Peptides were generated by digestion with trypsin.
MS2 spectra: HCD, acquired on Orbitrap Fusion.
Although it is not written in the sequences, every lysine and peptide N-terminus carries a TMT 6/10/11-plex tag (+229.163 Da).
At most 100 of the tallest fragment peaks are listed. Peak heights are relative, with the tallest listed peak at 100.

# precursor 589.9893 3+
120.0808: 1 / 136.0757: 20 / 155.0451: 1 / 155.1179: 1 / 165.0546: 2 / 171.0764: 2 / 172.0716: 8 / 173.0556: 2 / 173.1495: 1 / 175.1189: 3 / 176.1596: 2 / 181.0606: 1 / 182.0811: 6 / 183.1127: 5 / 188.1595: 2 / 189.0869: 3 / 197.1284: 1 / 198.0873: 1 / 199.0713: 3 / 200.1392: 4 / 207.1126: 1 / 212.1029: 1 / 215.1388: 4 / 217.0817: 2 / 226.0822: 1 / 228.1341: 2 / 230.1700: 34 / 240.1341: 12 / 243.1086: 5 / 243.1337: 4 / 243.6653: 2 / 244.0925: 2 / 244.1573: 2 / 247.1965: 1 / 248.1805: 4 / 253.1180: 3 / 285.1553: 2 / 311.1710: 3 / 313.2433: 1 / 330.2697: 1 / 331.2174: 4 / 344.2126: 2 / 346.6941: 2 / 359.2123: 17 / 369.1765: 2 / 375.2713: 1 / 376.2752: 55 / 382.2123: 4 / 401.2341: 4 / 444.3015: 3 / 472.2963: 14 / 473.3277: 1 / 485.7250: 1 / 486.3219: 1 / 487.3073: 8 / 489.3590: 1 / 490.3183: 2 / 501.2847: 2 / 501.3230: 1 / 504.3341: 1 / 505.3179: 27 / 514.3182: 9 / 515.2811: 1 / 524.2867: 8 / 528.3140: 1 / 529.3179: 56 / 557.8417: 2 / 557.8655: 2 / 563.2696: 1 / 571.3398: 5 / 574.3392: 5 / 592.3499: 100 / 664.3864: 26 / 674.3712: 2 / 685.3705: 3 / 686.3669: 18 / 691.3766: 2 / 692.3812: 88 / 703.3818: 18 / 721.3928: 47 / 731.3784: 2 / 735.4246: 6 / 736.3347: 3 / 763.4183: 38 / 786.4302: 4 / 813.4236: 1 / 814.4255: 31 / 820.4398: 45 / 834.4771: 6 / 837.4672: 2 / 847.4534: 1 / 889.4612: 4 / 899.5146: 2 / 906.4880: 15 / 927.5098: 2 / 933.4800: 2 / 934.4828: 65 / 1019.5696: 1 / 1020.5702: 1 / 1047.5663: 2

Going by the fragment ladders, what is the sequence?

The precursor sits at m/z 589.9893 with charge 3+, so the neutral mass is 1766.946 Da.

Series: y; read from: C-terminus; start: water plus a proton (19.018):
y1 376.2752: +357.2574 = K(+229.16)
y2 505.3179: +129.0427 = E
y3 592.3499: +87.0320 = S
y4 721.3928: +129.0429 = E
y5 834.4771: +113.0843 = L/I
Going from the last y ion to the whole peptide (MH+): 933.48 = an unread stretch

The b ladder begins at 1.007 (a proton) and is read from the N-terminus:
b1 359.2123: +358.2050 = E with the terminal +229.16
b2 472.2963: +113.0840 = L/I
b3 529.3179: +57.0216 = G
b4 692.3812: +163.0633 = Y
b5 763.4183: +71.0371 = A
b6 820.4398: +57.0215 = G
b7 934.4828: +114.0430 = N
b8 1047.5663: +113.0835 = L/I

The sequence assigned to this spectrum is ELGYAGNLESEK, and its computed mass is 1766.946 Da. Note that the steps do not separate L from I.

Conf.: 99%
Explained peaks:
136.0757,imm. Y
172.0716,internal GN
189.0869,internal ES-CO
199.0713,internal ES-H2O
200.1392,internal NL-CO
215.1388,internal LE-CO
217.0817,internal ES
228.1341,internal NL
230.1700,intact tag
243.1086,internal AGN
243.1337,internal LE
244.1573,y2-H2O++
285.1553,internal GNL
331.2174,a1+
359.2123,b1+
376.2752,y1+
444.3015,a2+
472.2963,b2+
487.3073,y2-H2O+
501.3230,a3+
505.3179,y2+
529.3179,b3+
574.3392,y3-H2O+
592.3499,y3+
664.3864,a4+
674.3712,b4-H2O+
692.3812,b4+
703.3818,y4-H2O+
721.3928,y4+
735.4246,a5+
763.4183,b5+
820.4398,b6+
834.4771,y5+
906.4880,a7+
934.4828,b7+
1019.5696,a8+
1020.5702,a8+ 13C
1047.5663,b8+